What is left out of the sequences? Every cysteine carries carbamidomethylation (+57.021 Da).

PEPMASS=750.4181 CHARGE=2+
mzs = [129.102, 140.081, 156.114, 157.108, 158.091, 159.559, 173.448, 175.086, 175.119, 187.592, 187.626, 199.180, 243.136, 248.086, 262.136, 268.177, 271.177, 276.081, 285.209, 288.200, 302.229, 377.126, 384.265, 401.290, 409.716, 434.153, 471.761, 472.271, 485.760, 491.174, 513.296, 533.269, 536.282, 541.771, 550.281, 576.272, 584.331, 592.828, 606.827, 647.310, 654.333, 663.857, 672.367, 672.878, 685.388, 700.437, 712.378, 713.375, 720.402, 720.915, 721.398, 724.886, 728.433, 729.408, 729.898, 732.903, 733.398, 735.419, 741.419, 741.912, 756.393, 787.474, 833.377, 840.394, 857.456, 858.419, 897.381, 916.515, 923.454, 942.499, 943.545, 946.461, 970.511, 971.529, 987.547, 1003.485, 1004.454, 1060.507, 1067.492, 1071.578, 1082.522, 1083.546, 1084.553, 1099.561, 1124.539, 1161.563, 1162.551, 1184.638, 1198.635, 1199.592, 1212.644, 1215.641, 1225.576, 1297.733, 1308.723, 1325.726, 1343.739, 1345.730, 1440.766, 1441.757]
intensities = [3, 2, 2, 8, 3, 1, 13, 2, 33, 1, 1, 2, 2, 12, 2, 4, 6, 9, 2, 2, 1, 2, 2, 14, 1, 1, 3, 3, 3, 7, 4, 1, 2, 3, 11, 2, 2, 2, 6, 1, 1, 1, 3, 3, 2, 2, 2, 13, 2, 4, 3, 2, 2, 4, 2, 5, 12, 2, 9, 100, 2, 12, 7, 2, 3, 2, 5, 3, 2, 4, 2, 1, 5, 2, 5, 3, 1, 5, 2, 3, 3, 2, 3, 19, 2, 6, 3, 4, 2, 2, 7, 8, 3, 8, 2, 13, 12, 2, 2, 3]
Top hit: RKNNAESGIELLR
Probability: 99%
PTMs: none | Formula: C62H110N22O21 | Precursor error: +0.0 ppm | Matched intensity: 62% | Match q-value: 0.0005 | From protein: Cell division protein FtsZ (ftsZ, D5RBA6) | Neutral mass: 1498.822 Da
Fragment annotation: {"y1-H2O": 157.108, "y1-NH3": 158.091, "y1": 175.119, "IE internal": 243.136, "b2-NH3": 268.177, "y2-NH3": 271.177, "b2": 285.209, "y2": 288.200, "y3-NH3": 384.265, "y3": 401.290, "b9^2": 485.760, "b4": 513.296, "b10-NH3^2": 541.771, "b10^2": 550.281, "b5": 584.331, "b11^2": 606.827, "y12-NH3^2": 663.857, "y12^2": 672.367, "y6": 700.437, "b6": 713.375, "precursor-H2O^2": 741.419, "precursor-NH3^2": 741.912, "y7": 787.474, "b8-NH3": 840.394, "y8": 916.515, "b9": 970.511, "y9": 987.547, "b10-NH3": 1082.522, "b10": 1099.561, "b11": 1212.644, "y11": 1215.641, "a12": 1297.733, "b12": 1325.726, "y12": 1343.739}

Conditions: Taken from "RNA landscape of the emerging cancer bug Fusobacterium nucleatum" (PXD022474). The sample analysed here came from Fusobacterium nucleatum subsp. nucleatum ATCC 23726. Conditions of this sample: strain: ATCC 23726. Enzyme: trypsin. Instrument: Orbitrap Fusion; fragmentation: HCD.